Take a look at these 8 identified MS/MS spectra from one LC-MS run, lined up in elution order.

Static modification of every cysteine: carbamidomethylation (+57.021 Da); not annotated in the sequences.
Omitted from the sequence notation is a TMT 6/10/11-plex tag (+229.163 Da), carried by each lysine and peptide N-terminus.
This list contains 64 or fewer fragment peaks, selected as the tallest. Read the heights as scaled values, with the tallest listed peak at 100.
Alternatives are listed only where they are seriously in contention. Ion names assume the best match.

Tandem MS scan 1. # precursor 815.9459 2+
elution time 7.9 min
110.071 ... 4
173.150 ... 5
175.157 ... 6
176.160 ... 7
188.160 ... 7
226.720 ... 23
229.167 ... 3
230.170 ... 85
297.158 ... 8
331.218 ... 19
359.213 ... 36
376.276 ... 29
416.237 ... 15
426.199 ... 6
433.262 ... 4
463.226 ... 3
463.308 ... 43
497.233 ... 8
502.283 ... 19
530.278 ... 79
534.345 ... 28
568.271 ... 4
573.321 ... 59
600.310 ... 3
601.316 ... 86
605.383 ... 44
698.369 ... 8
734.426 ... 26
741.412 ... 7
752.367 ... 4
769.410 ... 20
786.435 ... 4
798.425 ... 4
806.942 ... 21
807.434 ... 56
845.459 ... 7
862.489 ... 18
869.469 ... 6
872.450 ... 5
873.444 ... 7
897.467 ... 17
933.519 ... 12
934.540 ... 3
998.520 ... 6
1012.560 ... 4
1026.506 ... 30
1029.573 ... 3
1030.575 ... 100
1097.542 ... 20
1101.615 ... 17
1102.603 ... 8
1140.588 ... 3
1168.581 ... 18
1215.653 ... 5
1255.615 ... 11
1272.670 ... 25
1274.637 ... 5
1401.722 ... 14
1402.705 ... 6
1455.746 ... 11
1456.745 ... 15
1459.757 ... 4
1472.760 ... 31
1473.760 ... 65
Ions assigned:
m/z 376.276: y1 +K
m/z 463.308: y2 +S
m/z 534.345: y3 +A
m/z 605.383: y4 +A
m/z 734.426: y5 +E
m/z 862.489: y6 +Q
m/z 933.519: y7 +A
m/z 1030.575: y8 +P
m/z 1101.615: y9 +A
m/z 1215.653: y10 +N
m/z 1272.670: y11 +G
m/z 359.213: b1 +E
m/z 416.237: b2 +G
m/z 530.278: b3 +N
m/z 601.316: b4 +A
m/z 698.369: b5 +P
m/z 769.410: b6 +A
m/z 897.467: b7 +Q
m/z 1026.506: b8 +E
m/z 1097.542: b9 +A
m/z 1168.581: b10 +A
m/z 1255.615: b11 +S
m/z 845.459: y6-NH3
m/z 1012.560: y8-H2O
m/z 331.218: a1
m/z 502.283: a3
m/z 573.321: a4
m/z 741.412: a6
m/z 869.469: a7
m/z 998.520: a8
m/z 1140.588: a10
m/z 806.942: parent-H2O(2+)
m/z 807.434: parent-NH3(2+)
m/z 297.158: int(PAQ)
m/z 426.199: int(PAQE)
m/z 497.233: int(PAQEA)
m/z 568.271: int(PAQEAA)
m/z 230.170: intact tag
m/z 1102.603: y9 M+1
Peptide: EGNAPAQEAASK, strong, 90%

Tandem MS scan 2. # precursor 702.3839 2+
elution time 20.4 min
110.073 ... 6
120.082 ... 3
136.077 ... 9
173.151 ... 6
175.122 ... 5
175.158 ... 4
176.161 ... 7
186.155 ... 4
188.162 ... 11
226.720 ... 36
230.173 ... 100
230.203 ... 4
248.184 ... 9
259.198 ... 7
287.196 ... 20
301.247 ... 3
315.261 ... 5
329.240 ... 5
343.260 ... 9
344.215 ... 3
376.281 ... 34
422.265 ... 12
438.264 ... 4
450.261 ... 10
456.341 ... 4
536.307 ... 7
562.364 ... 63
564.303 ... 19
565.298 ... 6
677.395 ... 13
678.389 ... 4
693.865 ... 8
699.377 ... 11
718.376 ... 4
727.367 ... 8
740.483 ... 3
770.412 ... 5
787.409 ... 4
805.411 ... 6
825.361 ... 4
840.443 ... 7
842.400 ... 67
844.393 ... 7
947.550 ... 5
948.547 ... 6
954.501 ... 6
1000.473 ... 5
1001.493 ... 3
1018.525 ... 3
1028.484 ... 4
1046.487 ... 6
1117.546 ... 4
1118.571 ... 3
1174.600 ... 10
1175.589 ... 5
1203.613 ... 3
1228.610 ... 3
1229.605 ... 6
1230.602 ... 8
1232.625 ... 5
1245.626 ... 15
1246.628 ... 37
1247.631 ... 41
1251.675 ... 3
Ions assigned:
m/z 376.281: y1 +K
m/z 562.364: y2 +W
m/z 677.395: y3 +D
m/z 954.501: y5 +NY
m/z 287.196: b1 +G
m/z 450.261: b2 +Y
m/z 564.303: b3 +N
m/z 727.367: b4 +Y
m/z 842.400: b5 +D
m/z 1028.484: b6 +W
m/z 825.361: b5-NH3
m/z 259.198: a1
m/z 422.265: a2
m/z 536.307: a3
m/z 699.377: a4
m/z 1000.473: a6
m/z 693.865: parent-NH3(2+)
m/z 136.077: Y immonium
m/z 230.173: intact tag
m/z 565.298: b3 M+1
m/z 678.389: y3 M+1
m/z 1001.493: a6 M+1
Peptide: GYNYDWK, very strong, 99%

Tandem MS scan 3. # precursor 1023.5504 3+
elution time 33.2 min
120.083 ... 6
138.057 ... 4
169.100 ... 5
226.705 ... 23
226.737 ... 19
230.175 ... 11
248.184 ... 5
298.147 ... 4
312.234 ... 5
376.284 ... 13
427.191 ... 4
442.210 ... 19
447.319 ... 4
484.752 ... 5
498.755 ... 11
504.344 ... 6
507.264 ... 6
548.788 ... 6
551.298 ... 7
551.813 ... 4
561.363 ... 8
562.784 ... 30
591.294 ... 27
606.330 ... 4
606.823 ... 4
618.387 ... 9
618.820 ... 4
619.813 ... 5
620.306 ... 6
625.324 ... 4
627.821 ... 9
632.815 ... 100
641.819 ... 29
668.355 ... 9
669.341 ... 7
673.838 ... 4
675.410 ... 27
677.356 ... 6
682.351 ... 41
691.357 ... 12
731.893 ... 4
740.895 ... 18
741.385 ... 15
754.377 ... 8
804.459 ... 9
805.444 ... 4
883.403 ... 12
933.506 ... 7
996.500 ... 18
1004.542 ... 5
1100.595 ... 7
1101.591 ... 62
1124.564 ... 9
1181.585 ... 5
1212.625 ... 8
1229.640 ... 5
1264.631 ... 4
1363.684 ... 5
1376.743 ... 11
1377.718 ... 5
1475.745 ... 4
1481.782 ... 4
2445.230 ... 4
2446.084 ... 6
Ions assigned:
m/z 376.284: y1 +K
m/z 447.319: y2 +A
m/z 504.344: y3 +G
m/z 561.363: y4 +G
m/z 618.387: y5 +G
m/z 675.410: y6 +G
m/z 804.459: y7 +E
m/z 933.506: y8 +E
m/z 1004.542: y9 +A
m/z 1101.591: y10 +P
m/z 551.298: y10(2+)
m/z 1229.640: y11 +Q
m/z 1376.743: y12 +F
m/z 625.324: b3 +EHE
m/z 754.377: b4 +E
m/z 883.403: b5 +E
m/z 442.210: b5(2+)
m/z 996.500: b6 +L
m/z 498.755: b6(2+)
m/z 1124.564: b7 +Q
m/z 562.784: b7(2+)
m/z 1181.585: b8 +G
m/z 591.294: b8(2+)
m/z 641.819: b9(2+) +T
m/z 691.357: b10(2+) +V
m/z 740.895: b11(2+) +V
m/z 1212.625: y11-NH3
m/z 606.330: y11-H2O(2+)
m/z 606.823: y11-NH3(2+)
m/z 1264.631: b9-H2O
m/z 632.815: b9-H2O(2+)
m/z 1363.684: b10-H2O
m/z 682.351: b10-H2O(2+)
m/z 731.893: b11-H2O(2+)
m/z 169.100: int(PA)
m/z 298.147: int(PAE)
m/z 312.234: int(VVL)
m/z 427.191: int(PAEE)
m/z 120.083: F immonium
m/z 230.175: intact tag
m/z 741.385: b11(2+) M+1
Peptide: EHEEELQGTVVLVFQPAEEGGGGAK, very strong, 99%

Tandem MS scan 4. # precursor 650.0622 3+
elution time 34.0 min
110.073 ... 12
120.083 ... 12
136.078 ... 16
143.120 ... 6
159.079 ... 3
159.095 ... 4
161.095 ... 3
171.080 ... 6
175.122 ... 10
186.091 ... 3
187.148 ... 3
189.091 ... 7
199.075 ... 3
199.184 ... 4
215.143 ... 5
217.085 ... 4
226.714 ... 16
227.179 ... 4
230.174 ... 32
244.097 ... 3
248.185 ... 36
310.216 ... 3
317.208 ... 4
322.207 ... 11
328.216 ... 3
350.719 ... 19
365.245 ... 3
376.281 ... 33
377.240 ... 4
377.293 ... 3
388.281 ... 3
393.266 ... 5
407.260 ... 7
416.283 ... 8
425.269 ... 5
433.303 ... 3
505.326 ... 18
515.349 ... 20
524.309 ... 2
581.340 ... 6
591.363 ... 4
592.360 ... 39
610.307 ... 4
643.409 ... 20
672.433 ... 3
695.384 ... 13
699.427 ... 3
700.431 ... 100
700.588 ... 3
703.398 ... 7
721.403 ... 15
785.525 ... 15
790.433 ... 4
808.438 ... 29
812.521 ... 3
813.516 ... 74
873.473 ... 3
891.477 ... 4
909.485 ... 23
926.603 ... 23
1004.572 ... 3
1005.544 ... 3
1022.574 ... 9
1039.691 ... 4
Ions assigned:
m/z 376.281: y1 +K
m/z 505.326: y2 +E
m/z 592.360: y3 +S
m/z 721.403: y4 +E
m/z 808.438: y5 +S
m/z 909.485: y6 +T
m/z 1022.574: y7 +L
m/z 317.208: b1 +S
m/z 515.349: b3 +VV
m/z 643.409: b4 +Q
m/z 700.431: b5 +G
m/z 813.516: b6 +I
m/z 926.603: b7 +I
m/z 1039.691: b8 +L
m/z 703.398: y4-H2O
m/z 790.433: y5-H2O
m/z 891.477: y6-H2O
m/z 1004.572: y7-H2O
m/z 1005.544: y7-NH3
m/z 388.281: a2
m/z 672.433: a5
m/z 785.525: a6
m/z 161.095: int(TS-CO)
m/z 171.080: int(TS-H2O)
m/z 186.091: int(QG)
m/z 187.148: int(LT-CO)
m/z 189.091: int(TS)
m/z 199.075: int(SE-H2O)
m/z 199.184: int(II-CO)
m/z 215.143: int(LT)
m/z 217.085: int(SE)
m/z 227.179: int(II)
m/z 230.174: intact tag
Peptide: SVVQGIILTSESEK, very strong, 99%

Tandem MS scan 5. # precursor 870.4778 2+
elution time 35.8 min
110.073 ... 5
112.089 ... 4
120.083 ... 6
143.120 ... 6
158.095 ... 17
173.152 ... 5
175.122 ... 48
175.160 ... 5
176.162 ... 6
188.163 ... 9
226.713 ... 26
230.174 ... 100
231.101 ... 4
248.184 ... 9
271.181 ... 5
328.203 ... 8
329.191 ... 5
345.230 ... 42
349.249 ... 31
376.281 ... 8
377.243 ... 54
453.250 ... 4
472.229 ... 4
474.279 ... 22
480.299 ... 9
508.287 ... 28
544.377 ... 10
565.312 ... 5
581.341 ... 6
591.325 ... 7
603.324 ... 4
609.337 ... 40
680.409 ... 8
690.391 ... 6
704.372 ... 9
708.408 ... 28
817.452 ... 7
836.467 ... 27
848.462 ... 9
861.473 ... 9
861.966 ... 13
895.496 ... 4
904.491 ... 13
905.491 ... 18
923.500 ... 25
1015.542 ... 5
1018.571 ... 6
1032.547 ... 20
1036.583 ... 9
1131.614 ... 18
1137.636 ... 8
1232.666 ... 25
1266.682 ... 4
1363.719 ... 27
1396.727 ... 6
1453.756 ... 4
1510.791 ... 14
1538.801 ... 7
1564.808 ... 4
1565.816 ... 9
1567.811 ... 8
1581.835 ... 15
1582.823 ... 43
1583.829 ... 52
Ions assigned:
m/z 175.122: y1 +R
m/z 345.230: y3 +GL
m/z 474.279: y4 +E
m/z 603.324: y5 +E
m/z 704.372: y6 +T
m/z 817.452: y7 +L
m/z 904.491: y8 +S
m/z 1032.547: y9 +Q
m/z 1131.614: y10 +V
m/z 1232.666: y11 +T
m/z 1363.719: y12 +M
m/z 377.243: b1 +F
m/z 508.287: b2 +M
m/z 609.337: b3 +T
m/z 708.408: b4 +V
m/z 836.467: b5 +Q
m/z 923.500: b6 +S
m/z 1036.583: b7 +L
m/z 1137.636: b8 +T
m/z 1266.682: b9 +E
m/z 1565.816: b12 +EGL
m/z 158.095: y1-NH3
m/z 271.181: y2-NH3
m/z 328.203: y3-NH3
m/z 591.325: b3-H2O
m/z 690.391: b4-H2O
m/z 905.491: b6-H2O
m/z 1018.571: b7-H2O
m/z 349.249: a1
m/z 480.299: a2
m/z 581.341: a3
m/z 680.409: a4
m/z 895.496: a6
m/z 861.473: parent-H2O(2+)
m/z 861.966: parent-NH3(2+)
m/z 231.101: int(TE)
m/z 329.191: int(TVQ)
m/z 112.089: R-NH3 immonium
m/z 120.083: F immonium
m/z 230.174: intact tag
Peptide: FMTVQSLTEEGLR, very strong, 99%

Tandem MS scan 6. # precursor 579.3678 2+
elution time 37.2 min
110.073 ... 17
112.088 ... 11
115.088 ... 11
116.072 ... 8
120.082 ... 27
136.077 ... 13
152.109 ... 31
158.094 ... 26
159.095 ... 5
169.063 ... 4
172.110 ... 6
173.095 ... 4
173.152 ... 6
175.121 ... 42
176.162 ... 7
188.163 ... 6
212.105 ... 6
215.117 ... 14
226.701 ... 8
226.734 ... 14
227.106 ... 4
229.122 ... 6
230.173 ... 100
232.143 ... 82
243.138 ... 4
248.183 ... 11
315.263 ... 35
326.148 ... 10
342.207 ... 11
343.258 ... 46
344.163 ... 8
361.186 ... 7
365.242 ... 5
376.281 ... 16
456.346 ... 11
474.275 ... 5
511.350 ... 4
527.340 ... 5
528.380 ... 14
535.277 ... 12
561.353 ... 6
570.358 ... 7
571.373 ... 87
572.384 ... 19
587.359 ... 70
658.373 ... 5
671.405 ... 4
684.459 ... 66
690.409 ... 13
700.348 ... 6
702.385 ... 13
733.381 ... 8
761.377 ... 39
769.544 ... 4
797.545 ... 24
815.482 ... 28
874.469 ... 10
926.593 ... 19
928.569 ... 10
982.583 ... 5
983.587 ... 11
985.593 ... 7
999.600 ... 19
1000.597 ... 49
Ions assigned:
m/z 175.121: y1 +R
m/z 232.143: y2 +G
m/z 361.186: y3 +E
m/z 474.275: y4 +I
m/z 587.359: y5 +L
m/z 702.385: y6 +D
m/z 815.482: y7 +I
m/z 343.258: b1 +I
m/z 456.346: b2 +I
m/z 571.373: b3 +D
m/z 684.459: b4 +L
m/z 797.545: b5 +I
m/z 926.593: b6 +E
m/z 158.094: y1-NH3
m/z 215.117: y2-NH3
m/z 344.163: y3-NH3
m/z 315.263: a1
m/z 769.544: a5
m/z 570.358: parent-H2O(2+)
m/z 229.122: int(ID)
m/z 243.138: int(IE)
m/z 342.207: int(IDL)
m/z 112.088: R-NH3 immonium
m/z 230.173: intact tag
m/z 159.095: y1-NH3 M+1
m/z 572.384: b3 M+1
Peptide: IIDLIEGR, very strong, 99%

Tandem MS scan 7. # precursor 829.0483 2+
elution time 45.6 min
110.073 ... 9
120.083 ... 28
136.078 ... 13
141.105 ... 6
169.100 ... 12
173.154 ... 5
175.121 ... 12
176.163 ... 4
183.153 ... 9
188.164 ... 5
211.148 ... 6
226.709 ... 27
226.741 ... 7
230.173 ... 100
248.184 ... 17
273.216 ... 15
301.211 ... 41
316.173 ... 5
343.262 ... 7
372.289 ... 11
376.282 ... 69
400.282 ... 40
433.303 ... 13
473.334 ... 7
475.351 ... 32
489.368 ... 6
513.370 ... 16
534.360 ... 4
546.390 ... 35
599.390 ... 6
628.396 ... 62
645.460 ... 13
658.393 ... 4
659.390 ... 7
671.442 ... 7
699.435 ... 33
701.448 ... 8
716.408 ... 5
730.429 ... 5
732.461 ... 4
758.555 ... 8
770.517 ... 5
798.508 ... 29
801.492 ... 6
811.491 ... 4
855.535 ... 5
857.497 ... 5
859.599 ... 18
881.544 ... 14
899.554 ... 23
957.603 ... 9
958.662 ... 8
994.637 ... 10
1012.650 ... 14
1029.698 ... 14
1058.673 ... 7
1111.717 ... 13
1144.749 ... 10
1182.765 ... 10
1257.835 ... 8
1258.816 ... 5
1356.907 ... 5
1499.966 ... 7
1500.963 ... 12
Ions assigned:
m/z 376.282: y1 +K
m/z 475.351: y2 +V
m/z 546.390: y3 +A
m/z 645.460: y4 +V
m/z 758.555: y5 +L
m/z 859.599: y6 +T
m/z 958.662: y7 +V
m/z 1029.698: y8 +A
m/z 1144.749: y9 +D
m/z 1257.835: y10 +L
m/z 1356.907: y11 +V
m/z 301.211: b1 +A
m/z 400.282: b2 +V
m/z 513.370: b3 +L
m/z 628.396: b4 +D
m/z 699.435: b5 +A
m/z 798.508: b6 +V
m/z 899.554: b7 +T
m/z 1012.650: b8 +L
m/z 1111.717: b9 +V
m/z 1182.765: b10 +A
m/z 881.544: b7-H2O
m/z 994.637: b8-H2O
m/z 273.216: a1
m/z 372.289: a2
m/z 671.442: a5
m/z 770.517: a6
m/z 230.173: intact tag
Peptide: AVLDAVTLVAVK, very strong, 99%

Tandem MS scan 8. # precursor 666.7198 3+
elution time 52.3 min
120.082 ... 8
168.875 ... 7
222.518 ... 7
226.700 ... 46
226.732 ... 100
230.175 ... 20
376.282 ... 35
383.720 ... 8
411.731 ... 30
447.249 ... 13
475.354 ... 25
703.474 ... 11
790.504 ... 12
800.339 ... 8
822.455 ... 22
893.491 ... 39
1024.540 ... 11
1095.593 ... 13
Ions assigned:
m/z 376.282: y1 +K
m/z 475.354: y2 +V
m/z 703.474: y4 +DL
m/z 790.504: y5 +S
m/z 822.455: b6
m/z 893.491: b7 +A
m/z 1024.540: b8 +M
m/z 1095.593: b9 +A
m/z 120.082: F immonium
m/z 230.175: intact tag
Peptide: MASFVGAMAISDLVK, very strong, 99%

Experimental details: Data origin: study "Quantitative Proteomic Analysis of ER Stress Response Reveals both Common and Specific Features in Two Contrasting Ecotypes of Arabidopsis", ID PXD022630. Taxonomy: Arabidopsis thaliana. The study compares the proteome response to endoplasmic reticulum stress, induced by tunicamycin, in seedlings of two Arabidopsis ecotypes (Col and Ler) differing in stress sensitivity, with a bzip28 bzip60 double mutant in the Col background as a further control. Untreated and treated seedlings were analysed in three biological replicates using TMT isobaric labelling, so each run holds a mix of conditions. Conditions of this sample: material: whole seedlings. Protease used: trypsin. Spectra were acquired by HCD fragmentation; the instrument was Q Exactive.